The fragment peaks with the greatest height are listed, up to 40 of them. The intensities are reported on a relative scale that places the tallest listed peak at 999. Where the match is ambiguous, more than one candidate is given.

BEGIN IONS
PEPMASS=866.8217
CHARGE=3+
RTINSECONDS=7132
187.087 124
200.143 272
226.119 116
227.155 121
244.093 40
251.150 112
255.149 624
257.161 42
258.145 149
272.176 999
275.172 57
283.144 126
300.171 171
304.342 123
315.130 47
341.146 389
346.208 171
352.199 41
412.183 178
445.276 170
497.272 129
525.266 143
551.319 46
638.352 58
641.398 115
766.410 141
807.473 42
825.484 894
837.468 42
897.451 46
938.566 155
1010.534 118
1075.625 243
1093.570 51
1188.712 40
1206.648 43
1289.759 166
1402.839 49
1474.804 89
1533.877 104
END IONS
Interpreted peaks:
226.119: internal-PAG
244.093: internal-AGD
251.150: internal-IH
257.161: y2-H2O
258.145: y2-NH3
272.176: a2
275.172: y2
300.171: b2
315.130: internal-AGDA
341.146: internal-PAGD
346.208: y3
352.199: internal-TIH
412.183: internal-PAGDA
445.276: y4
525.266: internal-PAGDAL
551.319: internal-PSPVVA
641.398: y6
807.473: y8-H2O
825.484: y8
938.566: y9
1075.625: y10
1188.712: y11
1289.759: y12
1402.839: y13
1533.877: y14
Sequences that fit:
1. WLPAGDALLQMITIHLPSPVVAQK (99%)
Modifications: none | Molecular formula: C121H196N30O31S | Theoretical neutral mass: 2597.4404 Da | Intensity explained: 69% | Neutral mass: 2597.443 Da | Residues the ladder does not order: W1-L2, P3-Q10, P17-S18, P19-V20, Q23-K24

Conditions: Cleavage enzyme: trypsin. The instrument used was Q Exactive.